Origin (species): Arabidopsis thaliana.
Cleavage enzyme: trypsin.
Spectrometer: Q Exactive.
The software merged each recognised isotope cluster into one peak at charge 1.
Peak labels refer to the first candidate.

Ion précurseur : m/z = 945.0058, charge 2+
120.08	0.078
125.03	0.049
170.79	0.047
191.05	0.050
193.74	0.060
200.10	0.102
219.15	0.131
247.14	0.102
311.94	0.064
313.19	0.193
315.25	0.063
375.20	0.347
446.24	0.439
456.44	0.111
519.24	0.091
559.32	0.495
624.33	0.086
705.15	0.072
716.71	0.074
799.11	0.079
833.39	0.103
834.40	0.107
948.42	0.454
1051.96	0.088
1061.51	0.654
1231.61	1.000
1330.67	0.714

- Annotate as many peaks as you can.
  y4+ 519.24, y7+ +SVQ 833.39, y8+ +D 948.42, y9+ +L 1061.51, y11+ +GI 1231.61, y12+ +V 1330.67, b2+ +FV 247.14, b3+ +Q 375.20, b4+ +A 446.24, b5+ +L 559.32, a2+ 219.15, int(QA) 200.10, int(QAL) 313.19, Imm-F 120.08, y7+ isotope 834.40

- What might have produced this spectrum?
  1. FVQALVGILDSVQDQEK | confident

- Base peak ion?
  The ion observed at m/z 1231.61 is y11+. It represents the last 11 residues (GILDSVQDQEK), charge 1+.

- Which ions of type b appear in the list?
  b2, b3, b4 and b5.